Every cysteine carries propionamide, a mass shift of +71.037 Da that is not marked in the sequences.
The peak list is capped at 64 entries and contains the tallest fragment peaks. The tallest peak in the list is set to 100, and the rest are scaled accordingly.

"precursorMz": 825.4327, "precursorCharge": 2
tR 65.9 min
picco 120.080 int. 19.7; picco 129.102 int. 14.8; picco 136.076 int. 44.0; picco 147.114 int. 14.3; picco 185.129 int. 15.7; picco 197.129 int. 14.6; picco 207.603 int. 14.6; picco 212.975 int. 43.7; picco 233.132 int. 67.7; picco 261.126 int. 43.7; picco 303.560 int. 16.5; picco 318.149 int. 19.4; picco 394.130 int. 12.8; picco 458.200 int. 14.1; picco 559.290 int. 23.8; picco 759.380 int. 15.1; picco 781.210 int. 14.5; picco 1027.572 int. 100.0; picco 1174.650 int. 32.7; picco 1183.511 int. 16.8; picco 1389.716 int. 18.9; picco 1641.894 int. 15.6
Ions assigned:
y1: 147.114
y9: 1027.572
y10: 1174.650
y13: 1389.716
b2: 261.126
b3: 318.149
y1-18: 129.102
b2-64: 197.129
b5-18: 458.200
b6-64: 559.290
a2: 233.132
F immonium: 120.080
Candidate: M[+15.9949]LGSAFPETVNNLLK
Match confidence: 0.90
Not ruled out: n/a
Chemical formula: C73H120N18O23S | Calculated mass: 1648.8494 Da | Intensity explained: 65% | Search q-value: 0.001 | From protein: HEAT repeat-containing protein 5B (HEATR5B, E1BB26) | Position in protein: 129-143 | Observed mass: 1648.851 Da | Residues the ladder does not order: M1-L2, S4-A5, P7-L14

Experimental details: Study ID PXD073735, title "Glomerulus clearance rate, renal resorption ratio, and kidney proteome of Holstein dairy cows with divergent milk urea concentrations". The material is from Bos taurus. Conditions of this sample: strain: German Holstein; material: kidney cortex and medulla; medium: total mixed ration, 15% crude protein. Proteolytic enzyme: trypsin. The measurements were made on Q Exactive HF.